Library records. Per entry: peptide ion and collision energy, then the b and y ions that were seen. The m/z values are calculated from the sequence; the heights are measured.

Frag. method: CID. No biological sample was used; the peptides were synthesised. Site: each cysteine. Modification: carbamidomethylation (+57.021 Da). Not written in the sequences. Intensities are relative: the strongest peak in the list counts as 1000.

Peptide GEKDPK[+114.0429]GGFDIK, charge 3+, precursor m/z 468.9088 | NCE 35
147.113, Intensität 20 y1
187.071, Intensität 230 b2
188.116, Intensität 20 y3^2
260.197, Intensität 130 y2
261.650, Intensität 40 y4^2
315.166, Intensität 50 b3
318.671, Intensität 40 y6^2
375.224, Intensität 20 y3
385.196, Intensität 270 b6^2
413.706, Intensität 50 b7^2
430.193, Intensität 610 b4
439.740, Intensität 80 y7^2
442.217, Intensität 80 b8^2
488.267, Intensität 1000 y8^2
515.751, Intensität 20 b9^2
522.292, Intensität 20 y4
527.246, Intensität 20 b5
545.780, Intensität 70 y9^2
573.265, Intensität 180 b10^2
579.314, Intensität 50 y5
609.828, Intensität 480 y10^2
629.807, Intensität 60 b11^2
636.335, Intensität 250 y6
674.349, Intensität 30 y11^2

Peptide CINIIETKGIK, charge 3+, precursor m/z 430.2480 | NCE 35
130.602, Intensität 30 y2^2
147.113, Intensität 60 y1
260.197, Intensität 310 y2
274.122, Intensität 240 b2
317.218, Intensität 60 y3
338.205, Intensität 50 y6^2
388.165, Intensität 70 b3
394.747, Intensität 330 y7^2
445.313, Intensität 30 y4
451.289, Intensität 90 y8^2
501.249, Intensität 190 b4
508.311, Intensität 1000 y9^2
515.273, Intensität 40 b9^2
546.361, Intensität 100 y5
564.853, Intensität 130 y10^2
571.816, Intensität 210 b10^2
614.333, Intensität 40 b5
675.404, Intensität 230 y6
743.376, Intensität 30 b6
788.488, Intensität 120 y7
1029.540, Intensität 10 b9

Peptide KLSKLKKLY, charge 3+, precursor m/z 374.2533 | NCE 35
165.113, Intensität 30 b3^2
182.081, Intensität 70 y1
295.165, Intensität 20 y2
332.723, Intensität 80 y5^2
396.771, Intensität 30 y6^2
423.260, Intensität 20 y3
440.287, Intensität 300 y7^2
457.313, Intensität 10 b4
496.829, Intensität 1000 y8^2
551.355, Intensität 40 y4
664.439, Intensität 20 y5
698.492, Intensität 20 b6

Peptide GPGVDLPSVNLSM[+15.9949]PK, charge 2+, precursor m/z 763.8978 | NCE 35
244.166, Intensität 30 y2
311.171, Intensität 30 b4
391.201, Intensität 20 y3
426.198, Intensität 70 b5
478.233, Intensität 30 y4
494.760, Intensität 20 y9^2
539.282, Intensität 210 b6
551.302, Intensität 10 y10^2
591.317, Intensität 30 y5
705.360, Intensität 90 y6
723.367, Intensität 10 b8
735.387, Intensität 50 y14^2
804.428, Intensität 40 y7
822.436, Intensität 30 b9
891.460, Intensität 40 y8
936.479, Intensität 20 b10
988.513, Intensität 1000 y9
1049.563, Intensität 20 b11
1101.597, Intensität 200 y10
1136.595, Intensität 20 b12
1216.624, Intensität 250 y11
1283.630, Intensität 50 b13
1372.714, Intensität 20 y13